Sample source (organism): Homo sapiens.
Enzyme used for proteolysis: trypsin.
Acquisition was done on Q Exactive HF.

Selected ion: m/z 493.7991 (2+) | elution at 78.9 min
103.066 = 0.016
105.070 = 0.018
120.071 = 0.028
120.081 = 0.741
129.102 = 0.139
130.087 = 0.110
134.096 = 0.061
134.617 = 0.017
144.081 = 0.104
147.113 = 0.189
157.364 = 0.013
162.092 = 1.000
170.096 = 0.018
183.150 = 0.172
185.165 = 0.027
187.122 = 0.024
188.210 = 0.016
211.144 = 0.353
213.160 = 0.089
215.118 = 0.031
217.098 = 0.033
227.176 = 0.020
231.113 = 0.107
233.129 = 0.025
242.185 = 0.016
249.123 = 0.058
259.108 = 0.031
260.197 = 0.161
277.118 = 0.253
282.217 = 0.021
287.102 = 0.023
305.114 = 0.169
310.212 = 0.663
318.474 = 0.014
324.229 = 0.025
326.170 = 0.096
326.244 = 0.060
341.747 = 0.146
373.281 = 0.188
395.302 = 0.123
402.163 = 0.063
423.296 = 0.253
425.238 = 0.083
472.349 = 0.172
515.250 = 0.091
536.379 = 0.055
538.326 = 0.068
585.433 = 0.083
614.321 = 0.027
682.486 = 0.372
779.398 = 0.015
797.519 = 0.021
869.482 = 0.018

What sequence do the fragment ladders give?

Precursor at m/z 493.7991 and 2+, hence neutral mass 985.584 Da.

For the y series, read from the C-terminus and start from water plus a proton (19.018):
y1 147.113: +128.095 = K
y2 260.197: +113.084 = L/I
y3 373.281: +113.084 = L/I
y4 472.349: +99.068 = V
y5 585.433: +113.084 = L/I
y6 682.486: +97.053 = P
y7 797.519: +115.033 = D
Delta mass, final y ion to intact peptide (MH+): 189.07 = F with the terminal +42.01

From the N-terminus, the b series, with one proton (1.007) as its origin:
b(n) 305.114: +304.107 = unidentified residues
b(n) 402.163: +97.049 = P
b(n) 515.250: +113.087 = L/I
b(n) 614.321: +99.071 = V
MH+ minus water minus the last b ion: 354.26 = unidentified residues

Assigned peptide (ac)-FDPLVILK, theoretical mass 985.585 Da. Caveat: nothing in these steps tells L from I.

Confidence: 85%
Interpreted peaks:
imm. F 120.081
y(1)-18 129.102
y(1)-17 130.087
y(1) 147.113
a(1) 162.092
int PL-28 183.150
int LV-28 185.165
int PL 211.144
int LV 213.160
int IL 227.176
y(2)-18 242.185
y(2) 260.197
a(2) 277.118
b(2)-18 287.102
b(2) 305.114
int PLV 310.212
int DPL 326.170
int LVI 326.244
y(6)^2+ 341.747
y(3) 373.281
b(3) 402.163
int PLVI 423.296
int DPLV 425.238
y(4) 472.349
b(4) 515.250
int PLVIL 536.379
y(5) 585.433
b(5) 614.321
y(6) 682.486
y(7) 797.519